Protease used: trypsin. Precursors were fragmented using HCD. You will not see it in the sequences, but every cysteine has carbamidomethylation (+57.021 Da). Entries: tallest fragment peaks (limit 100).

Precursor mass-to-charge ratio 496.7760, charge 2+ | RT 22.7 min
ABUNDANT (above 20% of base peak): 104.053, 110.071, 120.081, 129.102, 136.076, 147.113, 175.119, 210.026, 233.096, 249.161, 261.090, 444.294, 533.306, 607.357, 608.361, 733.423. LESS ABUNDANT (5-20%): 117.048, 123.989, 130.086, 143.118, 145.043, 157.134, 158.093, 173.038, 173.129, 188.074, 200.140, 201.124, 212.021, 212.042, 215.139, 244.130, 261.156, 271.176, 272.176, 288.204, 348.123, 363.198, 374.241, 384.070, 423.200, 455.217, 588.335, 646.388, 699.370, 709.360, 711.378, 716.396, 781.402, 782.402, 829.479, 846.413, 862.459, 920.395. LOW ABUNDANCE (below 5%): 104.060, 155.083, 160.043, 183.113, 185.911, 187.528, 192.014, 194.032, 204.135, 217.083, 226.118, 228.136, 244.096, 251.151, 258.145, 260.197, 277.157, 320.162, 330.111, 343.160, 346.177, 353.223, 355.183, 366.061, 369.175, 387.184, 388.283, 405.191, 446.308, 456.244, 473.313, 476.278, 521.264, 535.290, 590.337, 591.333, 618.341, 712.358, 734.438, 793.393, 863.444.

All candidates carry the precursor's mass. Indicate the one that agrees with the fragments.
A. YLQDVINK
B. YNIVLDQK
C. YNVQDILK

The answer is A.

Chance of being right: 99%
Fragment matches: {"147.113": "y1", "261.156": "y2", "374.241": "y3", "473.313": "y4", "588.335": "y5", "716.396": "y6", "829.479": "y7", "277.157": "b2", "129.102": "y1-H2O", "130.086": "y1-NH3", "244.130": "y2-NH3", "699.370": "y6-NH3", "249.161": "a2", "343.160": "int QDV", "456.244": "int LQDV", "136.076": "Y immonium"}
Probable second peptide in the scan: MESLGITSR/2 at m/z 497.26, with y1 175.119, b2 261.090, b3 348.123, y3 363.198, y5 533.306, y6 646.388, y7 733.423, y8 862.459